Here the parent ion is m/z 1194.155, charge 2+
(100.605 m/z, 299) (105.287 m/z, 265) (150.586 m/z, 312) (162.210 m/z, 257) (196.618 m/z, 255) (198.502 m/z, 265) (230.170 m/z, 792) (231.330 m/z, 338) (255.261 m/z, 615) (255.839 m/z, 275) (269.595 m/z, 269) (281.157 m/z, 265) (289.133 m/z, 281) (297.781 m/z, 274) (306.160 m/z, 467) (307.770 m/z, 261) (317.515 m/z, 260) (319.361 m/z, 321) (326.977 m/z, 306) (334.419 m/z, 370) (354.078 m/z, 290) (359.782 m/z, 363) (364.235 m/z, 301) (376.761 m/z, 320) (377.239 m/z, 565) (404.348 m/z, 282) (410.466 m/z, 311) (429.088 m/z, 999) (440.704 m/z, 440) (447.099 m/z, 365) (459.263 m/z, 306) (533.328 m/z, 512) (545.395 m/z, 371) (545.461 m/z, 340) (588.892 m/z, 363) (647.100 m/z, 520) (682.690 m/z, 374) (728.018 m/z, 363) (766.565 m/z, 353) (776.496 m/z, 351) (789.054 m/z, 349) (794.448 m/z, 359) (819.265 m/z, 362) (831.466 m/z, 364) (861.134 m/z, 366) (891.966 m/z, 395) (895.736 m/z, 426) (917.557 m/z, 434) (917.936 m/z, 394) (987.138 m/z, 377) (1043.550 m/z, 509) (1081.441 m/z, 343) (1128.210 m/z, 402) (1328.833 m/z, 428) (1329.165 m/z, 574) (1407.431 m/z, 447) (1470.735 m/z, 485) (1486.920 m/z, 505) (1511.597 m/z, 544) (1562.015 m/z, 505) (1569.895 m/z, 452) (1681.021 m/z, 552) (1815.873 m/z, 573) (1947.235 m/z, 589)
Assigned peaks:
- 230.170: cleaved tag
- 377.239: b1+
- 533.328: b3+
- 1043.550: y9+
- 1470.735: y13+
- 306.160: y2+
- 917.557: b7+
- 831.466: y7+
- 289.133: y2-NH3+
Top candidate: [TMT6plex]-FVGLGTLPMQAPDLAVLEMR (0.90)
PTMs: a TMT 6/10/11-plex tag on the N-terminus
Chemical formula: C105[13C]4H180N25[15N]O29S2
Bonds covered: 6 of 19
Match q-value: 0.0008

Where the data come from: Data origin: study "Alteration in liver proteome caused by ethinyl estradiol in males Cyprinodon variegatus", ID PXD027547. The sample was sourced from Cyprinodon variegatus. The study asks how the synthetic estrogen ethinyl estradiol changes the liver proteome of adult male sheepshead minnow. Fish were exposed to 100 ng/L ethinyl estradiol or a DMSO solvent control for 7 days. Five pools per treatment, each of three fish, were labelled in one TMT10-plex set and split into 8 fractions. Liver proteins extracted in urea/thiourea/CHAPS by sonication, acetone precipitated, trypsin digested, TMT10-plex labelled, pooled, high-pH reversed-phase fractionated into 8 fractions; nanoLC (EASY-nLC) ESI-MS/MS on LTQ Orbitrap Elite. Experimental condition: run type: fraction series; material: liver; sex: male; TMT mix: 5 ethinyl estradiol 100 ng/L pools and 5 solvent control (DMSO) pools; time: 7 days exposure. Cleavage enzyme: trypsin. Note that the instrument was LTQ Orbitrap Elite.